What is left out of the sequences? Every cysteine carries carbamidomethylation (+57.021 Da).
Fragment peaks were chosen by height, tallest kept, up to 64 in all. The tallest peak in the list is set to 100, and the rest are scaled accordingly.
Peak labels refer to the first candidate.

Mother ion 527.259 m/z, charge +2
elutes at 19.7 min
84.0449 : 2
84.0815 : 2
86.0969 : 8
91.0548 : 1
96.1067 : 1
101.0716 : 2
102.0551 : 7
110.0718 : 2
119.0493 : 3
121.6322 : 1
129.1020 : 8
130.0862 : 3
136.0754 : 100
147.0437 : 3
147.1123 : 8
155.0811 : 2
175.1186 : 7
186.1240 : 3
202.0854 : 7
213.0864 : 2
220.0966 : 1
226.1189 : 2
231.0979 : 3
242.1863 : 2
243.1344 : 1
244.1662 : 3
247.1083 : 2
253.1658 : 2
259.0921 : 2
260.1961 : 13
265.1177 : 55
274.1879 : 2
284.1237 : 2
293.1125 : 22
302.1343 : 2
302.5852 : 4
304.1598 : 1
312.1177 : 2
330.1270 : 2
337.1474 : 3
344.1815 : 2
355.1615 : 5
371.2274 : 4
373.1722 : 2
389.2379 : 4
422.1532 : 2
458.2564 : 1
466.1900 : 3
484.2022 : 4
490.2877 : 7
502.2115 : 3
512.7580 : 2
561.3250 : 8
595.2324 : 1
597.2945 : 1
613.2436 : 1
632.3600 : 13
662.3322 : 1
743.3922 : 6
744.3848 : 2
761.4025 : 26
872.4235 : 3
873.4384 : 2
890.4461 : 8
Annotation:
m/z 136.0754: Y immonium
m/z 265.1177: a2
m/z 761.4025: y7
m/z 293.1125: b2
m/z 260.1961: y2
m/z 632.3600: y6
m/z 129.1020: y1-H2O
m/z 86.0969: L/I immonium
m/z 147.1123: y1
m/z 561.3250: y5
m/z 890.4461: y8
m/z 490.2877: y4
m/z 102.0551: E immonium
m/z 743.3922: y7-H2O
m/z 371.2274: y3-H2O
m/z 389.2379: y3
m/z 231.0979: int TE
m/z 130.0862: y1-NH3
m/z 259.0921: int EE
m/z 422.1532: b3
m/z 302.1343: int ATE
m/z 84.0449: E-H2O immonium
m/z 84.0815: K-NH3 immonium
m/z 330.1270: int EEA
m/z 213.0864: int TE-H2O
m/z 373.1722: int EAAT
m/z 284.1237: int ATE-H2O
m/z 242.1863: y2-H2O
m/z 312.1177: int EEA-H2O
m/z 344.1815: int TEL
m/z 243.1344: int EL
Peptide: YEEAATELK
Reliability: almost certain
Share of listed intensity explained: 80%
Cleavages seen: 8 of 8
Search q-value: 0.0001
Order not fixed by the main ion series: none

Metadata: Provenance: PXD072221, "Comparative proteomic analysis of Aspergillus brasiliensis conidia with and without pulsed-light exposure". The sample was sourced from Aspergillus brasiliensis CBS 101740. Proteolysis was carried out with trypsin. These spectra were measured on Q Exactive HF.